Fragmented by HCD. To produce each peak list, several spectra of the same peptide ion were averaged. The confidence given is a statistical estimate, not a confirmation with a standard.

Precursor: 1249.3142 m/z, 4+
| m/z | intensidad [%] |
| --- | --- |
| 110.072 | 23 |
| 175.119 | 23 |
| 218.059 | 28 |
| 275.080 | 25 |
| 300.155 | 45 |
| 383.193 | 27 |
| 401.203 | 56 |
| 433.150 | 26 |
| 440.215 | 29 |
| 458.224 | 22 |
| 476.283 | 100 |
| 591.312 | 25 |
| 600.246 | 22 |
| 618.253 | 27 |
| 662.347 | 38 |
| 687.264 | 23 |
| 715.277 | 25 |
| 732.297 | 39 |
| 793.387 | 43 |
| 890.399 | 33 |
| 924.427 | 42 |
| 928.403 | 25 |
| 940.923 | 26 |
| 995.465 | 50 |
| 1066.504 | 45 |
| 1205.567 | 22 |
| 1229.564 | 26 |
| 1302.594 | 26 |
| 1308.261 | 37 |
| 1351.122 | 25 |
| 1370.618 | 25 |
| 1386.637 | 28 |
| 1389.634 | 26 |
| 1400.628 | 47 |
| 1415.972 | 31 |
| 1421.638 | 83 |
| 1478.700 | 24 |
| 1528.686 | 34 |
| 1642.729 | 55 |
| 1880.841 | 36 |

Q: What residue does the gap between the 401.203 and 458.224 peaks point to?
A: The residue matching the gap of 57.021 is glycine (G), residue mass 57.021.

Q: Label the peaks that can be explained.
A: [(175.119, "y_1"), (476.283, "y_4"), (591.312, "y_5"), (662.347, "y_6"), (793.387, "y_7"), (924.427, "y_8"), (995.465, "y_9"), (1066.504, "y_10"), (1229.564, "y_11"), (1400.628, "y_13"), (1528.686, "y_14"), (1642.729, "y_15"), (890.399, "y_16^2"), (1880.841, "y_17"), (940.923, "y_17^2"), (1351.122, "y_24^2"), (1386.637, "y_25^2"), (1478.700, "y_27^2"), (1308.261, "y_36^3"), (300.155, "b_3"), (401.203, "b_4"), (458.224, "b_5"), (618.253, "b_6"), (732.297, "b_7"), (383.193, "b_4-18"), (440.215, "b_5-18"), (600.246, "b_6-18"), (715.277, "b_7-17"), (218.059, "int(GC(cam))"), (275.080, "int(C(cam)N)"), (433.150, "int(TGC(cam)N)"), (687.264, "int(PGWGC(cam)E)"), (110.072, "immonium H")]

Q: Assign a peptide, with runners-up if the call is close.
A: ADLTGC(cam)NPGWGC(cam)EGAINHQLAAYELTNTVTHNQGNYAAMMADTISR
Confidence: near certain
Other candidates: -

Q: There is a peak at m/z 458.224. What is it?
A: The ion observed at m/z 458.224 is b_5. It represents the first 5 residues (ADLTG), charge 1+.

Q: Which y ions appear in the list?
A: y1, y4, y5, y6, y7, y8, y9, y10, y11, y13, y14, y15, y16, y17, y24, y25, y27 and y36.